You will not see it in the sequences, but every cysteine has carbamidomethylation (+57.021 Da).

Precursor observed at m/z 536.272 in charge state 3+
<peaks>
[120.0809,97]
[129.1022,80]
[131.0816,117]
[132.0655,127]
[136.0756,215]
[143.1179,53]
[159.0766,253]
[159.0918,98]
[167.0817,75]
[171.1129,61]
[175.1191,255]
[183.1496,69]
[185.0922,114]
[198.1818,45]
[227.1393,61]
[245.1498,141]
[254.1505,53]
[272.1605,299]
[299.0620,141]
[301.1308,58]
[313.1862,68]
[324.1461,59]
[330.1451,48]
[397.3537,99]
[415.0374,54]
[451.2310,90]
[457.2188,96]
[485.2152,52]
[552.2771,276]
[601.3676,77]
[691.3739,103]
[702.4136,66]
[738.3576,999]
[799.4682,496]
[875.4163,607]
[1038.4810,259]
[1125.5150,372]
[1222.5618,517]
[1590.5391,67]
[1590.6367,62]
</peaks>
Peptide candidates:
#1 TGLLPSYHWTFER: 0.99
Modified residues: none
Formula: C76H107N19O20
Intensity explained: 72%
Cleavages seen: 10 of 12
Source protein: Succinate dehydrogenase [ubiquinone] cytochrome b small subunit (G4V6D5)
Residues: 47-59
Protein's organism: Schistosoma mansoni
Neutral mass: 1605.794 Da
Order not shown by the fragments: T1-G2, F11-E12
Identified fragments: 120.0809 = imm(F), 131.0816 = a2, 136.0756 = imm(Y), 143.1179 = int GL-CO, 159.0766 = b2, 159.0918 = imm(W), 167.0817 = int PS-H2O, 171.1129 = int GL, 175.1191 = y1, 185.0922 = int PS, 254.1505 = b3-H2O, 272.1605 = b3, 301.1308 = int YH, 324.1461 = int HW, 451.2310 = y3, 485.2152 = int PSYH, 552.2771 = y4, 738.3576 = y5, 875.4163 = y6, 1038.4810 = y7, 1125.5150 = y8, 1222.5618 = y9

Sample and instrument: The sample is from Schistosoma mansoni. Sample details: material: esophageal fragment; time: adult, 45 days after mouse infection. Digestion of the proteins employed trypsin.